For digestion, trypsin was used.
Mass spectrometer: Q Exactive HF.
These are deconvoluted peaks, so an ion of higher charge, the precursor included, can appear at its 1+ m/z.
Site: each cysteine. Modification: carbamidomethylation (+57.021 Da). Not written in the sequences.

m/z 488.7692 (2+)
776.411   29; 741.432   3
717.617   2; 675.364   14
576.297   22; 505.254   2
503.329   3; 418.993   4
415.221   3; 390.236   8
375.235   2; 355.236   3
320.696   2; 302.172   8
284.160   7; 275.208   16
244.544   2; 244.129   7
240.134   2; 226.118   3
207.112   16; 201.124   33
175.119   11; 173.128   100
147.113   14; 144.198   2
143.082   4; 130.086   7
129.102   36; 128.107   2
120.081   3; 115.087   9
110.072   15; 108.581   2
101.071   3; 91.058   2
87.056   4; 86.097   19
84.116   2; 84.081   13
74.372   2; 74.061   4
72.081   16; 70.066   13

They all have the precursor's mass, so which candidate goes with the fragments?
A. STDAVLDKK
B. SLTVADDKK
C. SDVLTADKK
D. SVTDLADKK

B
Matching b and y ions: 3 for A, 9 for B, 4 for C and 3 for D.

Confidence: 99%
Ion assignments:
- y1 +K, 147.113
- y2 +K, 275.208
- y3 +D, 390.236
- y4 +D, 505.254
- y5 +A, 576.297
- y6 +V, 675.364
- y7 +T, 776.411
- b2 +SL, 201.124
- b3 +T, 302.172
- y1-H2O, 129.102
- y1-NH3, 130.086
- y4-H2O^2, 244.129
- b3-H2O, 284.160
- a2, 173.128
- imm(V), 72.081
- imm(T), 74.061
- imm(K-NH3), 84.081
- imm(L/I), 86.097